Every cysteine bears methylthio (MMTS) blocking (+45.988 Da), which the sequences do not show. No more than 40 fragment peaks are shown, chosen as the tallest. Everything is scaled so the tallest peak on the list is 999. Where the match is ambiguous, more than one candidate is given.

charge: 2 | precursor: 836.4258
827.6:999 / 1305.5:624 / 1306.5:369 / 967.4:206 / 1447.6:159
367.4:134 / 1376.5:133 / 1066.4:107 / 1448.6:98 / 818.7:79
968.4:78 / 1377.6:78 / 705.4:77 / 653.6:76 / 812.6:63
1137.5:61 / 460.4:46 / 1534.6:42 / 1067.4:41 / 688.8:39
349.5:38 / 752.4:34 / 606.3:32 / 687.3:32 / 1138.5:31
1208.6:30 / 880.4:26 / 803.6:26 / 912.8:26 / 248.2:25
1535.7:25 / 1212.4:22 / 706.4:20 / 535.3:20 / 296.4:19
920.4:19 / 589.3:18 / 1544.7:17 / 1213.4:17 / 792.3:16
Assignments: 460.4 y4+, 589.3 y5+ +E, 752.4 y6+ +Y, 880.4 y7+ +Q, 967.4 y8+ +S, 1066.4 y9+ +V, 1137.5 y10+ +A, 1208.6 y11+ +A, 1305.5 y12+ +P, 653.6 y12++, 1376.5 y13+ +A, 688.8 y13++, 1447.6 y14+ +A, 1534.6 y15+ +S, 535.3 b6+, 606.3 b7+ +A, 705.4 b8+ +V, 792.3 b9+ +S, 920.4 b10+ +Q, 1212.4 b12+ +YE, 687.3 b8-H2O+, 827.6 precursor-H2O++, 706.4 b8+ 13C, 968.4 y8+ 13C, 1067.4 y9+ 13C, 1138.5 y10+ 13C, 1213.4 b12+ 13C, 1306.5 y12+ 13C, 1377.6 y13+ 13C, 1448.6 y14+ 13C, 1535.7 y15+ 13C
Top hit: HSAAPAAVSQYETALR
Estimated probability: 99%
Could also be: none
PTMs: none | Formula: C72H114N22O24 | Share of listed intensity explained: 89% | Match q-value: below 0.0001 | Measured neutral mass: 1670.837 Da

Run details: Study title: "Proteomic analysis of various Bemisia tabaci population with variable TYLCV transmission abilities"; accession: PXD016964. The sample comes from Bemisia tabaci. Experimental condition: material: whole adult insects; medium: cotton seedlings. Proteins were proteolysed with trypsin. Note that the instrument was LTQ Orbitrap Velos. Fragment masses are of low resolution, good to about 0.5 m/z.